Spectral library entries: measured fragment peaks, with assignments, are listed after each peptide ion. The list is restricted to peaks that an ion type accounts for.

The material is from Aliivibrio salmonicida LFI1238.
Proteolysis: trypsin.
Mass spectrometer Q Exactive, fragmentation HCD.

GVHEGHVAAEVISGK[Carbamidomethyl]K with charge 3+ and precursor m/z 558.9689
129.102: 10000 a2;
130.086: 1437 y1-NH3;
147.113: 3159 y1;
201.087: 1066 internal AE;
294.156: 905 b3;
309.143: 3416 b6^2;
332.229: 2251 y2;
358.677: 4336 b7^2;
371.193: 835 internal VAAE;
389.252: 1198 y3;
394.196: 3228 b8^2;
429.715: 1227 b9^2;
476.283: 5337 y4;
494.236: 5361 b10^2;
543.769: 806 b11^2;
589.365: 2666 y5;
617.279: 3530 b6;
688.435: 2820 y6;
691.378: 1126 y13^2;
959.555: 804 y9
Probability: 90%

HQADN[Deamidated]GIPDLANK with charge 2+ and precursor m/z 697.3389
101.071: 253 imm(Q);
110.072: 3284 imm(H);
129.102: 10000 y1-H2O;
130.086: 387 y1-NH3;
147.113: 673 y1;
248.114: 316 b2-H2O;
249.098: 933 b2-NH3;
261.156: 842 y2;
266.125: 1578 b2;
326.171: 328 internal IPD;
332.193: 519 y3;
445.277: 589 y4;
624.238: 159 b6;
657.356: 869 y6;
737.322: 810 b7;
827.460: 418 y8;
949.398: 348 b9;
1128.547: 270 y11;
1129.548: 273 y11 13C
Probability: 95%